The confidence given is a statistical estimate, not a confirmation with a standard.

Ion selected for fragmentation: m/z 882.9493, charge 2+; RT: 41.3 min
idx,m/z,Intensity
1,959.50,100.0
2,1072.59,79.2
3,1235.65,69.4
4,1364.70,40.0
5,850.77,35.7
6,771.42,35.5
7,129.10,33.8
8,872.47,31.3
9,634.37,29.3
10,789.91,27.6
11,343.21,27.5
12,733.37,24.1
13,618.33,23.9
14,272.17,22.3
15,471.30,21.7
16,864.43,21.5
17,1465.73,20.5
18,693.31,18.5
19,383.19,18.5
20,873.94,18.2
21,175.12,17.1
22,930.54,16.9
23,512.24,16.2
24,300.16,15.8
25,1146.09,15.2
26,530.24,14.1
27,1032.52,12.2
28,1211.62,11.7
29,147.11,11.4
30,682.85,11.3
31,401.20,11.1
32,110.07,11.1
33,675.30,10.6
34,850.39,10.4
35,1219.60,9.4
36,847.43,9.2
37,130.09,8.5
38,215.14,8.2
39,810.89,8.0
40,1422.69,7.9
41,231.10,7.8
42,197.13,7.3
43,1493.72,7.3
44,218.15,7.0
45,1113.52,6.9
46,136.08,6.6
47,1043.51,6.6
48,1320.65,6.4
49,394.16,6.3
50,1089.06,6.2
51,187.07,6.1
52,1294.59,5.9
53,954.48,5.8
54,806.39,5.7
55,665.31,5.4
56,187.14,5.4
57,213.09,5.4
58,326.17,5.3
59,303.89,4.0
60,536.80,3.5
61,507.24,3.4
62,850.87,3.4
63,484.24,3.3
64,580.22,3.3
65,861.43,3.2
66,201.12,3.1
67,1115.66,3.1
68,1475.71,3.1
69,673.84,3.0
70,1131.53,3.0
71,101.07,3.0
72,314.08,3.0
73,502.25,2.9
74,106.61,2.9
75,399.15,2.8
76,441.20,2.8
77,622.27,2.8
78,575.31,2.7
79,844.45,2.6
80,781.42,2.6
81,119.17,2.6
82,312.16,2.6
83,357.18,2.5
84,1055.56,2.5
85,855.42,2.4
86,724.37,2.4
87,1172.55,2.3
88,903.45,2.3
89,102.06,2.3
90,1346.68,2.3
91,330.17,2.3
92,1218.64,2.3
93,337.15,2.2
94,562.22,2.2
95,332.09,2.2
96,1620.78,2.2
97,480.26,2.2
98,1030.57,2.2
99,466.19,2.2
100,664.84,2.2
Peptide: ADLTEYLSTHYKAPR (near certain, 99%)
PTMs: none
Molecular formula: C79H121N21O25
Error: -0.1 ppm
Intensity explained: 74%
Protein's organism: Homo sapiens
Neutral mass: 1763.884 Da
Residues whose order the peaks leave open: none
Fragment matches: {"175.12": "y1", "272.17": "y2", "343.21": "y3", "471.30": "y4", "634.37": "y5", "771.42": "y6", "872.47": "y7", "959.50": "y8", "480.26": "y8^2", "1072.59": "y9", "536.80": "y9^2", "1235.65": "y10", "618.33": "y10^2", "1364.70": "y11", "682.85": "y11^2", "1465.73": "y12", "733.37": "y12^2", "789.91": "y13^2", "847.43": "y14^2", "187.07": "b2", "300.16": "b3", "401.20": "b4", "530.24": "b5", "693.31": "b6", "806.39": "b7", "1131.53": "b10", "1294.59": "b11", "1422.69": "b12", "1493.72": "b13", "1055.56": "y9-NH3", "1346.68": "y11-H2O", "673.84": "y11-H2O^2", "724.37": "y12-H2O^2", "383.19": "b4-H2O", "512.24": "b5-H2O", "675.30": "b6-H2O", "1113.52": "b10-H2O", "1475.71": "b13-H2O", "502.25": "a5", "665.31": "a6", "873.94": "prec-H2O^2", "187.14": "internal-LT-CO", "197.13": "internal-LT-H2O", "201.12": "internal-LS", "213.09": "internal-TE-H2O", "215.14": "internal-LT", "231.10": "internal-TE", "312.16": "internal-DLT-H2O", "330.17": "internal-DLT", "394.16": "internal-TEY", "507.24": "internal-LTEY", "102.06": "imm(E)", "110.07": "imm(H)", "136.08": "imm(Y)"}

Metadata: Species: Homo sapiens. Conditions of this sample: material: right atrium biopsy; clinical group: mitral valve regurgitation; fraction: 4. Digestion: trypsin. MS2 spectra: HCD, acquired on Q Exactive.